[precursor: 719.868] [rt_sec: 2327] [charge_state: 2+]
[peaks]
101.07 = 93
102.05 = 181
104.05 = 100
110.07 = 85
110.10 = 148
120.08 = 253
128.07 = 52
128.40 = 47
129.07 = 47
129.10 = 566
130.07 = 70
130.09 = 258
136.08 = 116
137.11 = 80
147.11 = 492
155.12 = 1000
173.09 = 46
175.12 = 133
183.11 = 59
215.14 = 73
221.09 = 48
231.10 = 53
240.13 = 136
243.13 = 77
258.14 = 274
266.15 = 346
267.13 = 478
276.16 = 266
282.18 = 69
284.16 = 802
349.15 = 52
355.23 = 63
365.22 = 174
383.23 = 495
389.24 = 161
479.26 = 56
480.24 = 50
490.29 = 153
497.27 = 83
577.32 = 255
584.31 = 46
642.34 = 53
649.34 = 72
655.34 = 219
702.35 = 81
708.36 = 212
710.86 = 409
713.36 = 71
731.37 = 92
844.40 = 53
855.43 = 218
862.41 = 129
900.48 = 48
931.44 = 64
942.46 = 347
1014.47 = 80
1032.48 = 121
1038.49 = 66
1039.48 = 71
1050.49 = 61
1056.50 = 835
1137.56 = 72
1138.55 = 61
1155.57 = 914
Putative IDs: {"(+26)-EKVNSFMSTLEK": "very likely, 90%"}
Modifications: an acetaldehyde adduct on the N-terminus; Bonds covered: 11 of 11; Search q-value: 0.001; Precursor neutral mass: 1437.721 Da
Ion assignments:
147.11: y1
276.16: y2
389.24: y3
490.29: y4
577.32: y5
708.36: y6
855.43: y7
942.46: y8
1056.50: y9
1155.57: y10
642.34: y11 2+
284.16: b2
383.23: b3
497.27: b4
584.31: b5
731.37: b6
862.41: b7
1050.49: b9
129.10: y1-H2O
130.09: y1-NH3
258.14: y2-H2O
1038.49: y9-H2O
1039.48: y9-NH3
1137.56: y10-H2O
1138.55: y10-NH3
266.15: b2-H2O
267.13: b2-NH3
365.22: b3-H2O
479.26: b4-H2O
480.24: b4-NH3
713.36: b6-H2O
844.40: b7-H2O
931.44: b8-H2O
1032.48: b9-H2O
128.07: a1
355.23: a3
710.86: precursor-H2O 2+
215.14: internal TL
243.13: internal LE
349.15: internal NSF
102.05: imm E
104.05: imm M
120.08: imm F

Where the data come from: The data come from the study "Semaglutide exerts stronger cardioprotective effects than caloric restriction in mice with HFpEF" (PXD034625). Species sampled: Mus musculus. Sample conditions: material: blood plasma. Digestion was done with trypsin. MS/MS fragmentation: HCD.